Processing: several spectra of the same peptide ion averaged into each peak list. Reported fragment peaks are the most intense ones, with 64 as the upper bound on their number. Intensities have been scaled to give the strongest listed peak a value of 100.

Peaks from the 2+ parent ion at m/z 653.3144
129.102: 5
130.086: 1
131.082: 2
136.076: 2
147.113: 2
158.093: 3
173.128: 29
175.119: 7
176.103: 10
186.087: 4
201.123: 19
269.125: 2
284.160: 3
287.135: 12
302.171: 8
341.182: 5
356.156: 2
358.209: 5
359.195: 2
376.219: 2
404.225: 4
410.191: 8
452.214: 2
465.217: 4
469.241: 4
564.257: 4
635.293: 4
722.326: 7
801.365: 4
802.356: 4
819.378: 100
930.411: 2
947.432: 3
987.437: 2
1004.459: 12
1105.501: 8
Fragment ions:
| m/z | ion |
|---|---|
| 158.093 | y1-NH3 |
| 173.128 | a2 |
| 175.119 | y1 |
| 186.087 | int(GQ) |
| 201.123 | b2 |
| 269.125 | int(TGQ-H2O) |
| 284.160 | b3-H2O |
| 287.135 | int(TGQ) |
| 302.171 | b3 |
| 341.182 | b4-H2O |
| 359.195 | b4 |
| 404.225 | y4 |
| 410.191 | y8++ |
| 465.217 | y9-H2O++ |
| 469.241 | b5-H2O |
| 564.257 | y5 |
| 635.293 | y6 |
| 722.326 | y7 |
| 801.365 | y8-H2O |
| 802.356 | y8-NH3 |
| 819.378 | y8 |
| 930.411 | y9-NH3 |
| 947.432 | y9 |
| 987.437 | y10-NH3 |
| 1004.459 | y10 |
| 1105.501 | y11 |
Peptide call: SLTGQPSAC(+57.02)GTAR, very strong, 99%
PTMs: carbamidomethylation on C9 | Elemental formula: C51H88N18O20S | Calculated monoisotopic mass: 1304.6143 Da | Matched intensity: 89% | Source protein: Periplasmic nitrate reductase (napA, P33937) | Protein positions: 406-418

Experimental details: Sample: Escherichia coli. The technique used to fragment the peptides was HCD.